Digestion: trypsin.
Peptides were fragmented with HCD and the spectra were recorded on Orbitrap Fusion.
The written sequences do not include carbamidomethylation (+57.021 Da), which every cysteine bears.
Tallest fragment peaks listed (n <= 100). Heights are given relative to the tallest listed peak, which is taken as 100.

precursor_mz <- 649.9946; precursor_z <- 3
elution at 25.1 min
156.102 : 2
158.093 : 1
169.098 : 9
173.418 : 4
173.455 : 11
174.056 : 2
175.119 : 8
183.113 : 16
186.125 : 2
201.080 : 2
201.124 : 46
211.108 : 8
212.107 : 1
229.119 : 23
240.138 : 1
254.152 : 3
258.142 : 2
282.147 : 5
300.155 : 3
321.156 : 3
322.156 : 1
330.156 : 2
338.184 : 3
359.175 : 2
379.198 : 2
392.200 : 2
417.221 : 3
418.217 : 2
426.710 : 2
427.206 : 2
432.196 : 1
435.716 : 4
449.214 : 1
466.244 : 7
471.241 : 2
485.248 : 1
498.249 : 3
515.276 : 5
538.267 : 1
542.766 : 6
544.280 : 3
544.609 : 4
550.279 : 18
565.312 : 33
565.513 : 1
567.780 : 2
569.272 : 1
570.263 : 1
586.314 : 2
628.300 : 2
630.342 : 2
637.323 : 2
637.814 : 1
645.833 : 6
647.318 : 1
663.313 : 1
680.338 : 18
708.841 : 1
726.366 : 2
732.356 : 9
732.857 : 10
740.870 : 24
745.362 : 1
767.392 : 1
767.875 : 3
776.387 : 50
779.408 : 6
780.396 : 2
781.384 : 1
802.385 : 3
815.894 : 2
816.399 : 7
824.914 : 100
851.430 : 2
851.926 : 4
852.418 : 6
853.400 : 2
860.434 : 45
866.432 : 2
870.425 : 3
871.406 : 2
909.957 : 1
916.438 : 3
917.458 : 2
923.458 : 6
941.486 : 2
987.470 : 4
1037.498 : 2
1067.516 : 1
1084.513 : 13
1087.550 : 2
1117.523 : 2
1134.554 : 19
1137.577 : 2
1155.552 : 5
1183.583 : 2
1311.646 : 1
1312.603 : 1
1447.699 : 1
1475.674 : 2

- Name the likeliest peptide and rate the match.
  EVAPAW[+3.9949]RPNGSVDVQYR
Reliability: fairly confident, 90%
Alternative assignments: nothing close

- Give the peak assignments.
  175.12: y1, 338.18: y2, 466.24: y3, 565.31: y4, 680.34: y5, 779.41: y6, 866.43: y7, 923.46: y8, 1037.50: y9, 1134.55: y10, 567.78: y10^2, 645.83: y11^2, 740.87: y12^2, 776.39: y13^2, 824.91: y14^2, 550.28: y14^3, 860.43: y15^2, 909.96: y16^2, 229.12: b2, 300.16: b3, 158.09: y1-NH3, 321.16: y2-NH3, 449.21: y3-NH3, 663.31: y5-NH3, 1117.52: y10-NH3, 637.32: y11-NH3^2, 732.36: y12-NH3^2, 767.88: y13-NH3^2, 816.40: y14-NH3^2, 851.43: y15-H2O^2, 851.93: y15-NH3^2, 211.11: b2-H2O, 282.15: b3-H2O, 379.20: b4-H2O, 201.12: a2, 169.10: internal-AP, 359.18: internal-PAW[+3.9949], 515.28: internal-PAW[+3.9949]R, 726.37: internal-PAW[+3.9949]RPN, 732.86: y12-NH3^2+i